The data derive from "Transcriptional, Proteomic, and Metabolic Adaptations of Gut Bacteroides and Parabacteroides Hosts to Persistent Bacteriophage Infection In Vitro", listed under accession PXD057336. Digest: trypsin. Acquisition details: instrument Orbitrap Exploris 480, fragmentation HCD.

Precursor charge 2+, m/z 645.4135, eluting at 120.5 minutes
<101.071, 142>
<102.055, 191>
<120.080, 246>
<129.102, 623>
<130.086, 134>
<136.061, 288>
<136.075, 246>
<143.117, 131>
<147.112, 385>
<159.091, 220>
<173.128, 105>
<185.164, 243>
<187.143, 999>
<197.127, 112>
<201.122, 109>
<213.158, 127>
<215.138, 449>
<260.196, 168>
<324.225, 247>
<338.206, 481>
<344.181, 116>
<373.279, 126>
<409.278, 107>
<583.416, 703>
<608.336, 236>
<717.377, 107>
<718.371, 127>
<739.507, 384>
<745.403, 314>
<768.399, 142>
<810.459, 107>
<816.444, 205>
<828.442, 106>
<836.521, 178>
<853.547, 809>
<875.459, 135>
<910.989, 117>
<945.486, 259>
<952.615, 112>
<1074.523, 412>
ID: (pyro)-QLLVNGVPILIK, very strong
Modifications: cyclisation to pyroglutamate on the N-terminus
Elemental formula: C62H108N14O15
Share of listed intensity explained: 46%
Measured neutral mass: 1288.812 Da
Stretches of unproven order: Q1-L3, P8-I9
Peaks accounted for:
101.071 imm(Q)
129.102 y1-H2O
130.086 y1-NH3
147.112 y1
197.127 a2
260.196 y2
324.225 internal-PIL
338.206 b3
373.279 y3
583.416 y5
608.336 b6
739.507 y7
836.521 y8-NH3
853.547 y8
952.615 y9
Looks chimeric with: TLEEAGAEVELK, charge 2, m/z 644.84; its peaks: b2 215.138, b3 344.181, y7 745.403, y8 816.444, y9 945.486, y10 1074.523